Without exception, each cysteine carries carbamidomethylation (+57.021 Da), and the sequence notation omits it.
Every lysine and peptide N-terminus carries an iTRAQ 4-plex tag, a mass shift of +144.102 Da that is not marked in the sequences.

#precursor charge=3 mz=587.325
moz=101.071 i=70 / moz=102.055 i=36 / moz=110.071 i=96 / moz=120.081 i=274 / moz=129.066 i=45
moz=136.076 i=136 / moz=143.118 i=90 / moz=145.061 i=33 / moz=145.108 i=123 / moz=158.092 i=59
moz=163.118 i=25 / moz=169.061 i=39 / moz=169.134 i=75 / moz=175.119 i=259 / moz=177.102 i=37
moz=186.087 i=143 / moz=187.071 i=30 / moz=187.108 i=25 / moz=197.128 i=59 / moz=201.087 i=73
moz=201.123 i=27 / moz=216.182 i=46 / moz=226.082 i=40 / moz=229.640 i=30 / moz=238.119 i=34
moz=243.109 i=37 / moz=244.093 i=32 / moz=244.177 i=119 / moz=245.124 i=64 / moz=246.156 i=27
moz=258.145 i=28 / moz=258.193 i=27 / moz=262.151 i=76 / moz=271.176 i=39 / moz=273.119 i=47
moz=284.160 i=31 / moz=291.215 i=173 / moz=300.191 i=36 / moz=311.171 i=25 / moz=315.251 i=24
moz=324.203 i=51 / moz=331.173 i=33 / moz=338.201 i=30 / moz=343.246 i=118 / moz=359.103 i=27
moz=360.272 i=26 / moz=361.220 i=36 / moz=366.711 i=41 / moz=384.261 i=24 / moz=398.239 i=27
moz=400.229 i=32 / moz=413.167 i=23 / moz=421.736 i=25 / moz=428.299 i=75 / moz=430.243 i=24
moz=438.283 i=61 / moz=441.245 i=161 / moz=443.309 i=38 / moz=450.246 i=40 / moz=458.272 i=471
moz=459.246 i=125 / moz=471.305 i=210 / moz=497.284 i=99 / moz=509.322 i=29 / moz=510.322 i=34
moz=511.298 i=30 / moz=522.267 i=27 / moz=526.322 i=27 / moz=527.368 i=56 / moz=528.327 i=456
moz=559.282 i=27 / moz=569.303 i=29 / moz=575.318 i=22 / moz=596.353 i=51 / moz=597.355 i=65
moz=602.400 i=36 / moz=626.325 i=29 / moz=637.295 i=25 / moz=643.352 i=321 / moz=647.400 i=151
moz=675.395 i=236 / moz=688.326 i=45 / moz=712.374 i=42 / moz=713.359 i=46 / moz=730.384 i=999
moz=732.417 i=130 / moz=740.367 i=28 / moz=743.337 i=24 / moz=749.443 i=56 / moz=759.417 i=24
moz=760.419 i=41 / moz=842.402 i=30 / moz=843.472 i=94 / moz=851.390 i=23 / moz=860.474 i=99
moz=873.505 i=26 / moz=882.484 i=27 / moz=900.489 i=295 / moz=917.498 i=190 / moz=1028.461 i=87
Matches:
  VVQGFGQGISGQPVSR | 99%
Formula: C74[13C]3H126N23[15N]O23
Theoretical neutral mass: 1758.9499 Da
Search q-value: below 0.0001
Protein: IQ domain-containing protein N (Iqcn, A0A1D5RMD1)
Location: 1332-1347
Organism: Mus musculus
Observed mass: 1758.953 Da
Labelled peaks:
| m/z | ion |
|---|---|
| 730.384 | y7 |
| 458.272 | y4 |
| 528.327 | b4 |
| 643.352 | y6 |
| 900.489 | y9 |
| 120.081 | imm(F) |
| 175.119 | y1 |
| 675.395 | b5 |
| 471.305 | b3 |
| 917.498 | b8 |
| 441.245 | y4-NH3 |
| 647.400 | a5 |
| 186.087 | int QG |
| 732.417 | b6 |
| 145.108 | tag ion |
| 244.177 | b1 |
| 343.246 | b2 |
| 860.474 | b7 |
| 843.472 | y8 |
| 262.151 | y2 |
| 169.134 | int PV-CO |
| 101.071 | imm(Q) |
| 245.124 | y2-NH3 |
| 197.128 | int PV |
| 158.092 | y1-NH3 |
| 273.119 | int SGQ |
| 216.182 | a1 |
| 713.359 | y7-NH3 |
| 712.374 | y7-H2O |
| 443.309 | a3 |
| 243.109 | int GQG |
| 361.220 | y3 |
| 145.061 | int SG |
| 284.160 | int PVS |
| 229.640 | y4(2+) |
| 511.298 | b4-NH3 |
| 626.325 | y6-NH3 |
| 569.303 | y5-NH3 |
| 258.145 | int GIS |
| 201.123 | int IS |
| 882.484 | y9-H2O |
| 187.108 | int VS |
| 315.251 | a2 |

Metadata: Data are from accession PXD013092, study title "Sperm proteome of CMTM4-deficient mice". The sample material stems from Mus musculus. The protease here was trypsin. Mass spectrometer used: Q Exactive.